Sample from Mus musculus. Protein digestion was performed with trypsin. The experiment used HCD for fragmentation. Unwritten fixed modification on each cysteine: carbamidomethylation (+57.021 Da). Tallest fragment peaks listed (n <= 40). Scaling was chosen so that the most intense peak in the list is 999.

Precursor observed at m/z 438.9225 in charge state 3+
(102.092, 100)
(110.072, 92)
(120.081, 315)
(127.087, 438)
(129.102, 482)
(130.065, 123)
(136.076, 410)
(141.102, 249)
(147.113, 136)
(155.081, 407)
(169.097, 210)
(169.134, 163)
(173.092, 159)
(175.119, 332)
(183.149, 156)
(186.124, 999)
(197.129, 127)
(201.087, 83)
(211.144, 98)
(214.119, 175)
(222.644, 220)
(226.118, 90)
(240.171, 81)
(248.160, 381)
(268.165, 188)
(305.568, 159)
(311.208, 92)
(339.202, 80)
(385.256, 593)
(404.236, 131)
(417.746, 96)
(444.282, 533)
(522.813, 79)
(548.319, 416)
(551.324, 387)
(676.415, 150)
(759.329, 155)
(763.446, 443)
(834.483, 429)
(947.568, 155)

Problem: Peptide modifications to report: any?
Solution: Nope.

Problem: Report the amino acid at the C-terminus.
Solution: The residue is arginine (R).

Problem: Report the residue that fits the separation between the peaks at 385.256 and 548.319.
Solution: Between the peaks lies a gap of 163.063, matching tyrosine (Y), for which the residue mass is 163.063.

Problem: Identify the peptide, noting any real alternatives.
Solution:
* NVGPLASKYPLR (prob. 0.99)

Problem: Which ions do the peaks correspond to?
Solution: 175.12 = y1 +R | 385.26 = y3 +PL | 548.32 = y4 +Y | 676.42 = y5 +K | 763.45 = y6 +S | 834.48 = y7 +A | 417.75 = y7^2+ | 947.57 = y8 +L | 522.81 = y9^2+ +P | 551.32 = y10^2+ +G | 214.12 = b2 +NV | 186.12 = a2 | 127.09 = internal-GP-CO | 155.08 = internal-GP | 183.15 = internal-PL-CO | 211.14 = internal-PL | 268.17 = internal-GPL | 339.20 = internal-GPLA | 136.08 = imm Y

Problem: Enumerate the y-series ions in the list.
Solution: y1, y3, y4, y5, y6, y7, y8, y9 and y10.

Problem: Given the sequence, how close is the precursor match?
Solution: Theoretical m/z 438.9225; mass error +0.1 ppm.